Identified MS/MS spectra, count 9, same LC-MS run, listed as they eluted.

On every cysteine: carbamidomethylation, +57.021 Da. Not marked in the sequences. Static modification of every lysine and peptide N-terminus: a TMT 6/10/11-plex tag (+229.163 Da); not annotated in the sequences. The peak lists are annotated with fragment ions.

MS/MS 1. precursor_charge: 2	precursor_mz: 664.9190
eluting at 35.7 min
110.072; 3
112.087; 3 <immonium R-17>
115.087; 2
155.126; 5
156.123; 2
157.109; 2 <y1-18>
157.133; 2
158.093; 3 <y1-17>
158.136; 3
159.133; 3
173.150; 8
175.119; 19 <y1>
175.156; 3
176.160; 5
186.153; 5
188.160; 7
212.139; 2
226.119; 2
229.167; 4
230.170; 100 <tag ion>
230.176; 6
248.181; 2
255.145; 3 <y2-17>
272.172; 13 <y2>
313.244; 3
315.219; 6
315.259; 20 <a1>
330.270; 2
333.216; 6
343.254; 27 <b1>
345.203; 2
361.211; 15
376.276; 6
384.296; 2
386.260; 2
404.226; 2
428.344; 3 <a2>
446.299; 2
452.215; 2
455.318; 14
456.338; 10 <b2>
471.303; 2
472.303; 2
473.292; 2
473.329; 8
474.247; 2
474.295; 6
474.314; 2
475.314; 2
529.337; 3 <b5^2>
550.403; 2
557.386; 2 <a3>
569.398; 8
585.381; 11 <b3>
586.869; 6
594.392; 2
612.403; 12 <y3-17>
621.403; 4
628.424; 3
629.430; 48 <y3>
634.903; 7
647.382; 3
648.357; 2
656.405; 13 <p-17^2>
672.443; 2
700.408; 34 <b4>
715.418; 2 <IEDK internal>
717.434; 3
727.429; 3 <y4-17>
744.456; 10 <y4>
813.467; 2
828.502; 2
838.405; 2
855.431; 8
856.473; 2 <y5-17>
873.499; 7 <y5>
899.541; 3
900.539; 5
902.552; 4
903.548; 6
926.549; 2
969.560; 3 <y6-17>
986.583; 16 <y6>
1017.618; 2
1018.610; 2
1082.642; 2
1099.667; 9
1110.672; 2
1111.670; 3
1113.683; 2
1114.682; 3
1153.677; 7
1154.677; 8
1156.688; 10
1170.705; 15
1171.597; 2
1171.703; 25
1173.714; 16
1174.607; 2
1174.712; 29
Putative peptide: LIEDKPR
Confidence in the match: secure, 99%
Mods: only the fixed ones | Intensity explained: 50% | Order taken from the database: none

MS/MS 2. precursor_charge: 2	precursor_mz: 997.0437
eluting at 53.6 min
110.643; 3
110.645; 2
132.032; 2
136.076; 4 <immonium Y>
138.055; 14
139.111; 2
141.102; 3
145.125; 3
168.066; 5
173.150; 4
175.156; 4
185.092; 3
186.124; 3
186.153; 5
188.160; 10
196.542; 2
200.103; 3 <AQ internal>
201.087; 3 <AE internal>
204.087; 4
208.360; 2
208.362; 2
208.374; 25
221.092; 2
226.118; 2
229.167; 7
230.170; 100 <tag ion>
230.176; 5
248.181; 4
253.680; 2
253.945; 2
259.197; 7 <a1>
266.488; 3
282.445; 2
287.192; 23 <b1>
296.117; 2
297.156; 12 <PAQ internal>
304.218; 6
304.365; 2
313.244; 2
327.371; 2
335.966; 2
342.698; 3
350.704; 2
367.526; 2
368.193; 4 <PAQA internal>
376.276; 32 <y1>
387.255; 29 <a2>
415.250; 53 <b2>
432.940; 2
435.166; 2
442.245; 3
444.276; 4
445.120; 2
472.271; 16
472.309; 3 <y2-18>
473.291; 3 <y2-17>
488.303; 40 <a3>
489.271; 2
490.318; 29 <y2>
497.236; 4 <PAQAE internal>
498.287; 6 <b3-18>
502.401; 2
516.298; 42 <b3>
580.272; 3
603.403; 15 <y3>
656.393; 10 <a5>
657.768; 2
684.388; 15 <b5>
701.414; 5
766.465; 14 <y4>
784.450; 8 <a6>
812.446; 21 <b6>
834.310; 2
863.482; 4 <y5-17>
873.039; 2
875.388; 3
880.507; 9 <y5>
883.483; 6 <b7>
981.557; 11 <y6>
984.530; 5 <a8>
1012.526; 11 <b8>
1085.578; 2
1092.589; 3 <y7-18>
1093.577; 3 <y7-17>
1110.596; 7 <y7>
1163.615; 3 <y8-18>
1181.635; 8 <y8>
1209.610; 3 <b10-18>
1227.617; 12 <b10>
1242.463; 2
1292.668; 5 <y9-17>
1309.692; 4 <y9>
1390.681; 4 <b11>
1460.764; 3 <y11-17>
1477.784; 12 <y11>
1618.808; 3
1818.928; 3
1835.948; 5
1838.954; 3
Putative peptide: GQTPAQAETNYLNK
Confidence in the match: secure, 99%
Mods: only the fixed ones | Intensity explained: 73% | Order taken from the database: P4-A5

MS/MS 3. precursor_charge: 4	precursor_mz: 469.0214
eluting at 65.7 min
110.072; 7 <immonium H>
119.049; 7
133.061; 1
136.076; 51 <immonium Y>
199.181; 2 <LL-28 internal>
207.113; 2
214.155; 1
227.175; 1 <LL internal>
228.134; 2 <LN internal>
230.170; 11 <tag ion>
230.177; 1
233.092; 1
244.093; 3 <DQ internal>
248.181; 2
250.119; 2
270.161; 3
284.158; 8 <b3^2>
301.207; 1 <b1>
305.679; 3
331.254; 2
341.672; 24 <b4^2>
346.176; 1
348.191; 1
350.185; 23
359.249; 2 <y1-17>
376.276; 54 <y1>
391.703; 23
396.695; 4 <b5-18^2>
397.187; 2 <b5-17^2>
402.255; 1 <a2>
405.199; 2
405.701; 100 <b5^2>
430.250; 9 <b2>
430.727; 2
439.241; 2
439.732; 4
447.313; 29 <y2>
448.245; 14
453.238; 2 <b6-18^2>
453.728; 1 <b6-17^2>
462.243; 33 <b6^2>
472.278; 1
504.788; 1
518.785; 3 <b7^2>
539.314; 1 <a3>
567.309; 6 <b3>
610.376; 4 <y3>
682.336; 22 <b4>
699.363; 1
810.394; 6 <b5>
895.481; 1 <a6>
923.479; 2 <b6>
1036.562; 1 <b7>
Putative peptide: AEHDQLLLNYAK
Confidence in the match: secure, 99%
Mods: only the fixed ones | Intensity explained: 80% | Order taken from the database: L8-N9

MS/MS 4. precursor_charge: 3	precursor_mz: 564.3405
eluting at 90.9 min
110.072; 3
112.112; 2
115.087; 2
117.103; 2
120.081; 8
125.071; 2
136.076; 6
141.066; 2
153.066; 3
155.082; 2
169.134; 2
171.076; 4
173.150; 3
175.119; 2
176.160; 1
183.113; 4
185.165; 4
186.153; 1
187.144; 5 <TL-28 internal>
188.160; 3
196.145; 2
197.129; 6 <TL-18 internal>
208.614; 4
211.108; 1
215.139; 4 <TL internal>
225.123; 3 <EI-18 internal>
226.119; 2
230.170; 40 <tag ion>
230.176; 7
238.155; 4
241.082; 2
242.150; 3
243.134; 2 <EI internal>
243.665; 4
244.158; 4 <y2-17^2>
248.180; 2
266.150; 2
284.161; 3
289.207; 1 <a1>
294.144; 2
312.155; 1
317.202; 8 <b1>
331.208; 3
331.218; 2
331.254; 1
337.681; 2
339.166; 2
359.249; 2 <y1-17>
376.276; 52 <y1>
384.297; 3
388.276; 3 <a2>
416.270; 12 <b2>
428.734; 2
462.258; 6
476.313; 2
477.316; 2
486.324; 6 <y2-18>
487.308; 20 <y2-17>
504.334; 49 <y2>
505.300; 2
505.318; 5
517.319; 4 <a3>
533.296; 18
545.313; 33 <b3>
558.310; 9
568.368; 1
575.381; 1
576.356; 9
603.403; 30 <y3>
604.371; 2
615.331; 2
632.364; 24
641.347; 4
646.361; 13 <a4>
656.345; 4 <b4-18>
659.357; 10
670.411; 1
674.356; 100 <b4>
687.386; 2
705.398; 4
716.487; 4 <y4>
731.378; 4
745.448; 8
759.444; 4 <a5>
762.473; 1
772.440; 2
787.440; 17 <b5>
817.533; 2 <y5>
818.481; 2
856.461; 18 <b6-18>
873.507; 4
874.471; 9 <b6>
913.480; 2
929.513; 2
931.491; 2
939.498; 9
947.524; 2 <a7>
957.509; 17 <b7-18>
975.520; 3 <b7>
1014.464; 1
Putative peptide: SVEEISTLVQK
Confidence in the match: secure, 99%
Mods: only the fixed ones | Intensity explained: 65% | Order taken from the database: none
Another precursor seems to contribute: TMAVLQIEAEK, charge 3, m/z 564.33; its peaks: b2 462.258, y2 505.318, b3 533.296, y3 576.356, b4 632.364, y4 705.398, b5 745.448, y5 818.481, b6 873.507

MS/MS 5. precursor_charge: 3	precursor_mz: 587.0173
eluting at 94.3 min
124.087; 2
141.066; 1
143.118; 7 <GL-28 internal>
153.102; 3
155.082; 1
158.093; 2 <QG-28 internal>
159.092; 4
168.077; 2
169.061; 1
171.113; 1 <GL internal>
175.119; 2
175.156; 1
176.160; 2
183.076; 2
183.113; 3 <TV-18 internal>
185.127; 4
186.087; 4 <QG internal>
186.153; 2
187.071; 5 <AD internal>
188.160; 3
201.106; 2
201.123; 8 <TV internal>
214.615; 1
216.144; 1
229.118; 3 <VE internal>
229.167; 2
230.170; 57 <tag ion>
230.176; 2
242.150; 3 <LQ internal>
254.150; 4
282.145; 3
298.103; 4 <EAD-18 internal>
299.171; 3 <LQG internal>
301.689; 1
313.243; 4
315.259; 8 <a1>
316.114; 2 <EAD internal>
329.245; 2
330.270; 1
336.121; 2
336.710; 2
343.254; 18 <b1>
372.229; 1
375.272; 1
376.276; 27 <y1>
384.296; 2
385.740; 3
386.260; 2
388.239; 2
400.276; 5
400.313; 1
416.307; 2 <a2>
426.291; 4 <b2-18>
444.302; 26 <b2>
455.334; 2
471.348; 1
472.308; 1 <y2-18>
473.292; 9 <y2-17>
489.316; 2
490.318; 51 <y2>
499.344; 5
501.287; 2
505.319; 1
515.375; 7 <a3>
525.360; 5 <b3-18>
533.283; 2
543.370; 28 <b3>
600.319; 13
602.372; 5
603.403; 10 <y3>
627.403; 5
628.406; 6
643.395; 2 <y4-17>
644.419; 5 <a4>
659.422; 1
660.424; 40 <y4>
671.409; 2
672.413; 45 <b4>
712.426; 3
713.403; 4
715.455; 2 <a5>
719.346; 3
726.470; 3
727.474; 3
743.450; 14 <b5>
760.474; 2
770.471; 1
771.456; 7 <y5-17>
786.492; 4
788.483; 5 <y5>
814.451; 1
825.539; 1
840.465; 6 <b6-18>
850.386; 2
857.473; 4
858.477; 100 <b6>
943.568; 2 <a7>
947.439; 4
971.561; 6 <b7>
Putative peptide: LTVEADLQGLNK
Confidence in the match: secure, 99%
Mods: only the fixed ones | Intensity explained: 77% | Order taken from the database: none
Another precursor seems to contribute: LGVQVVITDPEK, charge 3, m/z 586.03; its peaks: b2 400.276, b3 499.344, y2 505.319, y3 602.372, b4 627.403, b5 726.470, b6 825.539

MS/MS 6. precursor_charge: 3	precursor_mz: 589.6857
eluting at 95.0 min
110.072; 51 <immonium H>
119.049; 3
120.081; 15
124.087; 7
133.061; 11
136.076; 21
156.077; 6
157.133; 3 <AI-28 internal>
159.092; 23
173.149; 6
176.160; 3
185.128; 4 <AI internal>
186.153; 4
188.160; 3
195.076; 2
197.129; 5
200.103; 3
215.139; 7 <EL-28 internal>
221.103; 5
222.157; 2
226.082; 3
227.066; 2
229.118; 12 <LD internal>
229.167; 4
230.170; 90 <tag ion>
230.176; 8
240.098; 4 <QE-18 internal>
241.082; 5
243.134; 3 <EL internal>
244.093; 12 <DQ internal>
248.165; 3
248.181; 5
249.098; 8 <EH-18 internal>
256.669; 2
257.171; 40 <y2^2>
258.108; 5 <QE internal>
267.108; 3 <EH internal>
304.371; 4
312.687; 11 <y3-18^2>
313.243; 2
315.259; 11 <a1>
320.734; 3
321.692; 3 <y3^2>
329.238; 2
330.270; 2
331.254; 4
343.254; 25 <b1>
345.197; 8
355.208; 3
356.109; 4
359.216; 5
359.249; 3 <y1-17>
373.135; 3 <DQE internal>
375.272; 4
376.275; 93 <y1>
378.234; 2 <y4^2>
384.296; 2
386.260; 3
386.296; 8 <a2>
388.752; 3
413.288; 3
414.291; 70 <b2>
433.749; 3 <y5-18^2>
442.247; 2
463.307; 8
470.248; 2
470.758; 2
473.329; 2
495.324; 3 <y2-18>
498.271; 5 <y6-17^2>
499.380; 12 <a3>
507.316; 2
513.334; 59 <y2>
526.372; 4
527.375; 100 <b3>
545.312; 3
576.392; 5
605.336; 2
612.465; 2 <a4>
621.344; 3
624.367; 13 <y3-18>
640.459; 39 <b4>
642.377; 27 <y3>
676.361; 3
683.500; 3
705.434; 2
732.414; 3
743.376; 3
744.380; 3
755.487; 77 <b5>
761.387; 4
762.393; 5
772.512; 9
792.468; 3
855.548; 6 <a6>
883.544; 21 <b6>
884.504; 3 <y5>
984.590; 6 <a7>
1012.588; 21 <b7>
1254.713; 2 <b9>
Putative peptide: LAILDQELEHK
Confidence in the match: secure, 99%
Mods: only the fixed ones | Intensity explained: 76% | Order taken from the database: none

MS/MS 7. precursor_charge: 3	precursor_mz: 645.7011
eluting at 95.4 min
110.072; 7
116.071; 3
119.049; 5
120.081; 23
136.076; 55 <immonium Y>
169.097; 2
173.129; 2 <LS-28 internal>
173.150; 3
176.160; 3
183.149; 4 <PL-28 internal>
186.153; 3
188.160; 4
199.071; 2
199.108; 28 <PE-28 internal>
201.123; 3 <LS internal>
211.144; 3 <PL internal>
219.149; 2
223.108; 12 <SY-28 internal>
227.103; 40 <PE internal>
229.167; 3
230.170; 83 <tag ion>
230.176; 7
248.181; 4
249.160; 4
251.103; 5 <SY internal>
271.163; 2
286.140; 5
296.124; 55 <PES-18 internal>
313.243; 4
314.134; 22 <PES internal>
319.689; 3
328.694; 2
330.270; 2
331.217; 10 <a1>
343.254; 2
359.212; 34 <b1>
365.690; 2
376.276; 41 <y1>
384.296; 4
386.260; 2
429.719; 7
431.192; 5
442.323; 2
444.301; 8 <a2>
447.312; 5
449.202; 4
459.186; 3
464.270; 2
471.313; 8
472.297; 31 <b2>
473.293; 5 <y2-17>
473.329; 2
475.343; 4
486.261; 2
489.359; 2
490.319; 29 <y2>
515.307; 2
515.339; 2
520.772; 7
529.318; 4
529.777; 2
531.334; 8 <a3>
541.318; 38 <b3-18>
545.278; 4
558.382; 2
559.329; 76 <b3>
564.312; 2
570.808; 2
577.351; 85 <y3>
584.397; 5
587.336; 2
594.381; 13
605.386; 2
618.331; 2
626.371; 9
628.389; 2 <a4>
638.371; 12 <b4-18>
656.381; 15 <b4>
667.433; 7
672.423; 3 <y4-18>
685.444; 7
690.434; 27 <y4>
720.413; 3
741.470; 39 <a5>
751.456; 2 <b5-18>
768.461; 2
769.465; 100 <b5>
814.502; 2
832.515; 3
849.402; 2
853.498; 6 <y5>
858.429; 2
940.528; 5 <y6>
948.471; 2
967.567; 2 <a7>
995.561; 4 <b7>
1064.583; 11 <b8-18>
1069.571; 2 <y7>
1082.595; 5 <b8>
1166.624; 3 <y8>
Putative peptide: ELSPLPESYLSNK
Confidence in the match: secure, 99%
Mods: only the fixed ones | Intensity explained: 79% | Order taken from the database: none
Another precursor seems to contribute: GLAITFVSDENDAK, charge 3, m/z 646.69; its peaks: y2 447.312, b3 471.313, b4 584.397, b5 685.444, b6 832.515

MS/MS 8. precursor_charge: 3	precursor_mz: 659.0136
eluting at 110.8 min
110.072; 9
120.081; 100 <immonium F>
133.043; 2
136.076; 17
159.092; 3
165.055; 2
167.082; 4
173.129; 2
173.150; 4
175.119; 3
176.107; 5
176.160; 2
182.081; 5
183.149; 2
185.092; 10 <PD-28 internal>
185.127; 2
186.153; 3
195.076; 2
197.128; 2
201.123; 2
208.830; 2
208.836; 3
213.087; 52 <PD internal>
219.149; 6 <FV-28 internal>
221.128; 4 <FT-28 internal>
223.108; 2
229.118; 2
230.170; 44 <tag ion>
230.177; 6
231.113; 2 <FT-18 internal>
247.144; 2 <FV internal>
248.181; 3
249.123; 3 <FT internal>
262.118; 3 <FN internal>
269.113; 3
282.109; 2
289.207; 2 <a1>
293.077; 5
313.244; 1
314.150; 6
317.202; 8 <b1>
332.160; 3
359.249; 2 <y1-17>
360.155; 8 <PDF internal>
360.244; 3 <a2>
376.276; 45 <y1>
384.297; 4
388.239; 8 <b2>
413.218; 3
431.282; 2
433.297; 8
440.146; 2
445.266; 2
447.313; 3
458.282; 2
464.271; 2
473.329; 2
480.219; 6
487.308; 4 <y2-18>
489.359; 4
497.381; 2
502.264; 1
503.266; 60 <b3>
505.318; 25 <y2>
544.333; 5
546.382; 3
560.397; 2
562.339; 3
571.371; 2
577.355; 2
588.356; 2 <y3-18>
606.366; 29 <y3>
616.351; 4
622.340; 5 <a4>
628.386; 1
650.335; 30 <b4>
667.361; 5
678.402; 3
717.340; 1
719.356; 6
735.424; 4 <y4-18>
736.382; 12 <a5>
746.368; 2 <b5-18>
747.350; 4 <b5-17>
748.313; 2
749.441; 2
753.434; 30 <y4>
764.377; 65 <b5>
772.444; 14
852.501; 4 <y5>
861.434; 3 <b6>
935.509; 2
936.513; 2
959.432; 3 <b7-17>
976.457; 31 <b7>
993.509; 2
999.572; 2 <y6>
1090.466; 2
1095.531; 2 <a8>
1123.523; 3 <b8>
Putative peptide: SADFNPDFVFTEK
Confidence in the match: secure, 99%
Mods: only the fixed ones | Intensity explained: 75% | Order taken from the database: none

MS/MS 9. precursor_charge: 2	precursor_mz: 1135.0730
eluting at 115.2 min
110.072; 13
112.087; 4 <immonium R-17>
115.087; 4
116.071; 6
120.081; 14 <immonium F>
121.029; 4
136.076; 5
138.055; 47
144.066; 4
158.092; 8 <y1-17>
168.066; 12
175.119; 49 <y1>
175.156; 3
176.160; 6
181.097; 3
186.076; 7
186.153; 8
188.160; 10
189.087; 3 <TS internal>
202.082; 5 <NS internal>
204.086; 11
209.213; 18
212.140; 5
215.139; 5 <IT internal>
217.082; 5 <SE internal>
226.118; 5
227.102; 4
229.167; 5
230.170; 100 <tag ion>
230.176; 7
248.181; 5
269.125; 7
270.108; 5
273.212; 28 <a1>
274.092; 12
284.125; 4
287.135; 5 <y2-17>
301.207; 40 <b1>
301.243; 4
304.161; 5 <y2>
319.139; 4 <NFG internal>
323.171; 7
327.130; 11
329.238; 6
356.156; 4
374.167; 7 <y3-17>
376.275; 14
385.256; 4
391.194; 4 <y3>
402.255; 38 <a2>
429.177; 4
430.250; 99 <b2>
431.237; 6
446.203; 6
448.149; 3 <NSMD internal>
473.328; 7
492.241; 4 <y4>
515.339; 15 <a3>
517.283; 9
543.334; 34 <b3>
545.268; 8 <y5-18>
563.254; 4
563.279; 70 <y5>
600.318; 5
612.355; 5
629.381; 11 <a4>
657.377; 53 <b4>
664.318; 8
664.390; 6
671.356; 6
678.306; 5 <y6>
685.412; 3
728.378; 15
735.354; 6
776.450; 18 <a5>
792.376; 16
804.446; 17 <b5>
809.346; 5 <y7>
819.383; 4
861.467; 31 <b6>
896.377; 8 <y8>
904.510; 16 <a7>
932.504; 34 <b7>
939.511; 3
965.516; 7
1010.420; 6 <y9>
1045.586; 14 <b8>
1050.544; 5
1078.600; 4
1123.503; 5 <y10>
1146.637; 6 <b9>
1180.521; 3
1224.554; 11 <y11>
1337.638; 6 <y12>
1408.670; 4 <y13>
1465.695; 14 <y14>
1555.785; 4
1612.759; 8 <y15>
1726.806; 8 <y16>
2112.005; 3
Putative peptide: AELNFGAITLNSMDATSER
Confidence in the match: secure, 99%
Mods: only the fixed ones | Intensity explained: 67% | Order taken from the database: none

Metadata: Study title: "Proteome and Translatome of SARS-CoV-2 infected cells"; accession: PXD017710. Sample from Homo sapiens. Sample details: run type: fraction series; material: cells; fraction: 4. The protease here was trypsin. Instrument: Q Exactive HF (fragmentation by HCD).